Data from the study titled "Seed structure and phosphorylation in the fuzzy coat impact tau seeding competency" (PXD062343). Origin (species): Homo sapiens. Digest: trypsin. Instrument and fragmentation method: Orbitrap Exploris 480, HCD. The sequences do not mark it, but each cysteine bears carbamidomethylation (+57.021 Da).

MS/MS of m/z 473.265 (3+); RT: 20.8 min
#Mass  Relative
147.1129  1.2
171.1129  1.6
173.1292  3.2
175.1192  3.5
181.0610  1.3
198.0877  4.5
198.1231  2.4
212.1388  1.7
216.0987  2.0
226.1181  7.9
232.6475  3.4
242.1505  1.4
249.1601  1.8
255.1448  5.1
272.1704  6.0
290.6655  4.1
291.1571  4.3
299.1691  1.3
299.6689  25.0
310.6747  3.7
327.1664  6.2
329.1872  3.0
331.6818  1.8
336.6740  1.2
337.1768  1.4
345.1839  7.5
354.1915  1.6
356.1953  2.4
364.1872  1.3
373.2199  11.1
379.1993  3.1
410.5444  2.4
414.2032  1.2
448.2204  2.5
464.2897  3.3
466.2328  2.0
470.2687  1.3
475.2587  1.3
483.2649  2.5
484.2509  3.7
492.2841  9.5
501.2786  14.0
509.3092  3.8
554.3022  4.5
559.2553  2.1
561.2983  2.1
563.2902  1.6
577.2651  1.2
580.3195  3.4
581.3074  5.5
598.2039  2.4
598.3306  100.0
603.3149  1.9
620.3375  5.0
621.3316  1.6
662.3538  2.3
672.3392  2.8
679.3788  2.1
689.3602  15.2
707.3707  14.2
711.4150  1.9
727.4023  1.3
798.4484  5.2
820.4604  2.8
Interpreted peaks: 175.12 [y1 +R], 272.17 [y2 +P], 373.22 [y3 +T], 501.28 [y4 +Q], 598.33 [y5 +P], 299.67 [y5++], 711.42 [y6 +L], 798.45 [y7 +S], 379.20 [b3 +KSY], 492.28 [b4 +I], 620.34 [b5 +Q], 310.67 [b5++], 707.37 [b6 +S], 354.19 [b6++], 820.46 [b7 +L], 255.14 [y2-NH3], 356.20 [y3-NH3], 483.26 [y4-H2O], 484.25 [y4-NH3], 580.32 [y5-H2O], 581.31 [y5-NH3], 290.67 [y5-H2O++], 291.16 [y5-NH3++], 198.12 [b2-H2O], 475.26 [b4-NH3], 603.31 [b5-NH3], 689.36 [b6-H2O], 345.18 [b6-H2O++], 464.29 [a4], 679.38 [a6], 198.09 [int(QS-H2O)], 216.10 [int(QS)], 226.12 [int(PQ)], 242.15 [int(IQ)], 327.17 [int(PQT)], 364.19 [int(SYI)]
Likeliest peptide: KSYIQSLPQTPR (prob. 99%)
Formula: C63H104N18O19; Intensity explained: 84%; Bonds covered: 9 of 11; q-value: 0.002; From protein: Mitogen-activated protein kinase 13 (MAPK13, O15264); Location: 256-267; Cleavage: one end was not made by the enzyme; Residues the ladder does not order: K1-Y3